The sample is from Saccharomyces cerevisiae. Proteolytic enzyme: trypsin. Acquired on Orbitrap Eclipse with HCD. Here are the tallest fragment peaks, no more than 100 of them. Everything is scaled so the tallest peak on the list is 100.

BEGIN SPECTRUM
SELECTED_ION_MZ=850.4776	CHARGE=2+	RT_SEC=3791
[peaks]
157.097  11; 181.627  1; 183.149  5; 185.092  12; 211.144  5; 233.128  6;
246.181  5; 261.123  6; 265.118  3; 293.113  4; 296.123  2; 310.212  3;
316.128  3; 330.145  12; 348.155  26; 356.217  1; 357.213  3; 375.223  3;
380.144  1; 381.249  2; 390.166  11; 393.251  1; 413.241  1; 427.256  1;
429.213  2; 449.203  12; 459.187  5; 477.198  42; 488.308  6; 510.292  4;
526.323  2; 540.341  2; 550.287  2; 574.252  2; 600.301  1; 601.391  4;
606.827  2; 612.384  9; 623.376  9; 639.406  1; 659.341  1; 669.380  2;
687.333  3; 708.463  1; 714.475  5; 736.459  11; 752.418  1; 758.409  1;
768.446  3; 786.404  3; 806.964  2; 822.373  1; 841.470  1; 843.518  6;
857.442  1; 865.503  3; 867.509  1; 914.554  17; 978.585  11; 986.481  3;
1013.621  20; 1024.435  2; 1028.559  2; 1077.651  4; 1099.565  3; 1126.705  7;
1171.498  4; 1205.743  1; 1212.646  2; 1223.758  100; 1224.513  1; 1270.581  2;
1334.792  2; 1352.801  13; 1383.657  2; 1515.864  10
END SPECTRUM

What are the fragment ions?
ion	m/z
y(11)	1223.758
b(4)	477.198
b(3)	348.155
y(9)	1013.621
y(8)	914.554
y(12)	1352.801
b(3)-H2O	330.145
a(4)	449.203
b(2)	185.092
int(PYE)	390.166
a(2)	157.097
y(13)	1515.864
y(11)++	612.384
int(PIVAEL)	623.376
y(10)	1126.705
int(PY)	261.123
y(7)	843.518
int(PY-CO)	233.128
y(4)	488.308
int(PI)	211.144
y(2)	246.181
b(4)-H2O	459.187
int(PI-CO)	183.149
y(6)	714.475
y(5)	601.391
int(PIVAE)	510.292
int(YE)	293.113
int(YE-CO)	265.118
y(3)	375.223
int(PIV)	310.212
y(3)-H2O	357.213
b(6)	687.333
b(10)	1099.565
b(9)	986.481
b(7)	786.404
y(12)-H2O	1334.792
y(14)++	806.964
int(PIVA)	381.249
b(5)	574.252
b(11)	1212.646
prec-H2O++	841.470
int(AELL)	427.256
y(11)-H2O	1205.743
b(8)	857.442
int(PYEPI)	600.301
a(7)	758.409
a(6)	659.341
int(ELL)	356.217
int(IVAE)	413.241

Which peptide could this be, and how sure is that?
- SPYEPIVAELLLEVK, near certain
Probable second peptide in the scan: WELVFSDEFNAEGR (2+), giving b(2) 316.128, b(3) 429.213, y(7) 822.373, y(9) 1024.435, y(10) 1171.498, y(12) 1383.657